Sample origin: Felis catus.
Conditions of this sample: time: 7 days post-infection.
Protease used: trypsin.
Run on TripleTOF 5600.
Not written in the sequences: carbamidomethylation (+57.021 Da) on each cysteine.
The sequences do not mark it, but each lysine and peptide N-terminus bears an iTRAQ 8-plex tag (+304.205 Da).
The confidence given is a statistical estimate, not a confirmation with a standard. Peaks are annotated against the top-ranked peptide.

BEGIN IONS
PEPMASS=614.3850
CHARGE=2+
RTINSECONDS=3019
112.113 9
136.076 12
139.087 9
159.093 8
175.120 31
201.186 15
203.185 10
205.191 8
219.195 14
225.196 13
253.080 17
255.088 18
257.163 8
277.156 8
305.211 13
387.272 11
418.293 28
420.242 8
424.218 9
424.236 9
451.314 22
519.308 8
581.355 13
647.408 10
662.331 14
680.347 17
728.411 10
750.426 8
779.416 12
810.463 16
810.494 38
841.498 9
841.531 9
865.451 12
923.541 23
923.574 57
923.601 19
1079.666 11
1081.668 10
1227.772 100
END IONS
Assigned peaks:
y(1) 175.120
y(3) 387.272
y(6) 810.494
b(1) 418.293
b(2) 581.355
b(4) 841.498
y(2)-NH3 257.163
prec 1227.772
imm. Y 136.076
intact tag 305.211
Putative IDs:
  IYFLLVR, good
Modifications: only the fixed ones
Chemical formula: C54[13C]7H98N13[15N]O12
Monoisotopic mass: 1226.7694 Da
Precursor error: -11.3 ppm
Bond coverage: 4 of 6
Stretches of unproven order: F3-L4, L5-V6